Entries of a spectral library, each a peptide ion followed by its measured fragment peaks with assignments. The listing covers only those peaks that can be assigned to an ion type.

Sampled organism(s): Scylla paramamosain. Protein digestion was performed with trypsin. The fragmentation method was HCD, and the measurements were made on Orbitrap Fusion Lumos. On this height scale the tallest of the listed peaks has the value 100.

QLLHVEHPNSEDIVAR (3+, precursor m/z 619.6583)
1) 101.071  10 [a1+]
2) 102.055  8 [Imm-E]
3) 110.071  100 [Imm-H]
4) 112.087  6 [Imm-R-NH3]
5) 158.092  14 [y1-NH3+]
6) 175.119  68 [y1+]
7) 184.108  6 [int PN-CO]
8) 201.123  9 [int VE-CO]
9) 209.140  12 [int HV-CO]
10) 212.103  18 [int PN]
11) 214.155  24 [a2+]
12) 223.155  9 [int LH-CO]
13) 224.139  11 [b2-H2O+]
14) 225.123  6 [b2-NH3+]
15) 229.118  5 [int VE]
16) 229.129  7 [y2-NH3+]
17) 235.119  7 [int HP]
18) 237.135  14 [int HV]
19) 242.150  11 [b2+]
20) 246.156  9 [y2+]
21) 249.098  9 [int EH-H2O]
22) 251.150  22 [int LH]
23) 267.109  8 [int EH]
24) 299.135  6 [int PNS]
25) 337.223  6 [b3-H2O+]
26) 345.225  12 [y3+]
27) 348.167  17 [int HVE-H2O]
28) 350.219  11 [int LHV]
29) 366.177  20 [int HVE]
30) 458.308  37 [y4+]
31) 474.282  9 [b4-H2O+]
32) 475.266  20 [b4-NH3+]
33) 479.261  6 [int LHVE]
34) 500.756  5 [y9++]
35) 503.235  6 [int HVEH]
36) 543.205  8 [int PNSED]
37) 573.333  19 [y5+]
38) 703.377  21 [b6-NH3+]
39) 789.409  39 [y7+]
40) 886.426  16 [y8-NH3+]
41) 903.452  41 [y8+]
42) 983.479  8 [y9-NH3+]
43) 1000.505  76 [y9+]
44) 1137.566  10 [y10+]
45) 1266.607  11 [y11+]
Certainty: confident

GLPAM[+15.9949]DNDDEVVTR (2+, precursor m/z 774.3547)
1) 102.055  3 [Imm-E]
2) 112.087  9 [Imm-R-NH3]
3) 143.118  10 [a2+]
4) 157.108  4 [y1-H2O+]
5) 158.092  20 [y1-NH3+]
6) 175.119  100 [y1+]
7) 259.140  5 [y2-NH3+]
8) 268.165  3 [b3+]
9) 276.167  11 [y2+]
10) 316.133  7 [int PAM[+15.9949]]
11) 358.208  4 [y3-NH3+]
12) 375.235  11 [y3+]
13) 431.159  3 [int PAM[+15.9949]D]
14) 474.303  14 [y4+]
15) 585.335  3 [y5-H2O+]
16) 603.345  26 [y5+]
17) 718.372  23 [y6+]
18) 833.399  11 [y7+]
19) 930.414  6 [y8-NH3+]
20) 947.442  26 [y8+]
21) 1045.442  4 [y9-NH3+]
22) 1062.468  28 [y9+]
23) 1145.506  29 [y10-CH4SO+]
24) 1209.502  3 [y10+]
25) 1216.543  30 [y11-CH4SO+]
26) 1280.545  3 [y11+]
27) 1313.595  6 [y12-CH4SO+]
Certainty: confident

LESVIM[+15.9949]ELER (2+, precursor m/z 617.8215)
1) 102.055  8 [Imm-E]
2) 158.092  5 [y1-NH3+]
3) 175.119  30 [y1+]
4) 215.139  49 [a2+]
5) 243.134  35 [b2+]
6) 287.135  4 [y2-NH3+]
7) 300.191  3 [int SVI]
8) 304.162  7 [y2+]
9) 312.155  22 [b3-H2O+]
10) 330.166  11 [b3+]
11) 371.708  2 [y6-CH4SO++]
12) 390.169  4 [int IM[+15.9949]E]
13) 400.219  4 [y3-NH3+]
14) 403.708  3 [y6++]
15) 411.223  3 [b4-H2O+]
16) 417.245  12 [y3+]
17) 528.277  5 [y4-H2O+]
18) 546.288  15 [y4+]
19) 629.325  31 [y5-CH4SO+]
20) 693.323  20 [y5+]
21) 742.409  60 [y6-CH4SO+]
22) 806.407  18 [y6+]
23) 841.477  17 [y7-CH4SO+]
24) 905.476  4 [y7+]
25) 928.509  100 [y8-CH4SO+]
26) 992.508  16 [y8+]
27) 1057.552  21 [y9-CH4SO+]
28) 1121.551  3 [y9+]
Certainty: confident

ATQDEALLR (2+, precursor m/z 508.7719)
1) 101.071  21 [Imm-Q]
2) 102.055  6 [Imm-E]
3) 112.087  5 [Imm-R-NH3]
4) 145.097  25 [a2+]
5) 155.082  17 [b2-H2O+]
6) 158.092  11 [y1-NH3+]
7) 173.092  12 [b2+]
8) 175.119  66 [y1+]
9) 199.181  18 [int LL-CO]
10) 201.087  5 [int EA]
11) 212.103  7 [int TQ-H2O]
12) 227.066  9 [int DE-H2O]
13) 227.175  7 [int LL]
14) 230.113  6 [int TQ]
15) 244.093  8 [int QD]
16) 245.077  6 [int DE]
17) 271.177  14 [y2-NH3+]
18) 283.140  6 [b3-H2O+]
19) 288.203  32 [y2+]
20) 316.114  15 [int DEA]
21) 384.261  6 [y3-NH3+]
22) 401.287  26 [y3+]
23) 413.725  24 [y7-H2O++]
24) 429.198  4 [int DEAL]
25) 444.172  4 [int QDEA]
26) 472.324  51 [y4+]
27) 583.356  12 [y5-H2O+]
28) 601.366  65 [y5+]
29) 699.368  3 [y6-NH3+]
30) 716.393  100 [y6+]
31) 826.441  13 [y7-H2O+]
32) 827.425  39 [y7-NH3+]
33) 844.452  50 [y7+]
34) 945.502  4 [y8+]
Certainty: confident